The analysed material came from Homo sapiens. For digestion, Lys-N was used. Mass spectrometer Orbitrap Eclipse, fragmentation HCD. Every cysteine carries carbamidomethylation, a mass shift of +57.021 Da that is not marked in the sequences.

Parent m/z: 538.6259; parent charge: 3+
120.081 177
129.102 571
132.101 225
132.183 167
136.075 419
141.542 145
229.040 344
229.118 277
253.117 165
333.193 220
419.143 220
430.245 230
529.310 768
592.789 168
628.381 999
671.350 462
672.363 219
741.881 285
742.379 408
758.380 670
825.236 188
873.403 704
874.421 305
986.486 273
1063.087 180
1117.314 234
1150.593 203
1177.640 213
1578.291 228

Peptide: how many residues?
It contains 15 residues.

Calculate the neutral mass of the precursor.
First m/z − 1.00728, then × 3: 1612.856 Da.

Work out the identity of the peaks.
y1 (132.101), y6 (671.350), y7 (758.380), y8 (873.403), y9 (986.486), b3 (333.193), b4 (430.245), b5 (529.310), b6 (628.381), b14(2+) (741.881), y2-NH3 (229.118), F immonium (120.081), b14(2+)+i (742.379)

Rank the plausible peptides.
KGFPVVLDSPRDGNL
Certainty: confident